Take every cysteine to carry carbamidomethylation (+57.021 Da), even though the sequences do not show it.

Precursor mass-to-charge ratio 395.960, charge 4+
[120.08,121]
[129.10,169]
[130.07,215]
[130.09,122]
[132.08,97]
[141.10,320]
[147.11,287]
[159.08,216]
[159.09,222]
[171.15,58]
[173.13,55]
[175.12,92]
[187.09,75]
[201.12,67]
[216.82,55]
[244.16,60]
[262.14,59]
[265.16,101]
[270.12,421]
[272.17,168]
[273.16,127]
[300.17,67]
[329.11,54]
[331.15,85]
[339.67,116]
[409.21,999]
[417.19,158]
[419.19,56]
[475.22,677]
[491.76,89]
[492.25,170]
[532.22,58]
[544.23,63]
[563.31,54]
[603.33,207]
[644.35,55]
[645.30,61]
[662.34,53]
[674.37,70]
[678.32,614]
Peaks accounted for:
ion	m/z
immonium W	159.09
a2	171.15
y1	175.12
y7^2	491.76
Sequence: VVAEEAWENHLKR - weak
Observed mass: 1579.811 Da

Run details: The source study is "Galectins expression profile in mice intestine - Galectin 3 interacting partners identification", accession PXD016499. The sample is from Mus musculus. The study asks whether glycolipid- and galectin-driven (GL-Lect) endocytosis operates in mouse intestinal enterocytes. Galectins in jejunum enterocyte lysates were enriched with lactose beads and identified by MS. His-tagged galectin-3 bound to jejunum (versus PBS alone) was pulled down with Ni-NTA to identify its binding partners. Conditions of this sample: strain: C57BL/6; material: jejunum enterocytes. Digested with trypsin. Acquired with HCD fragmentation.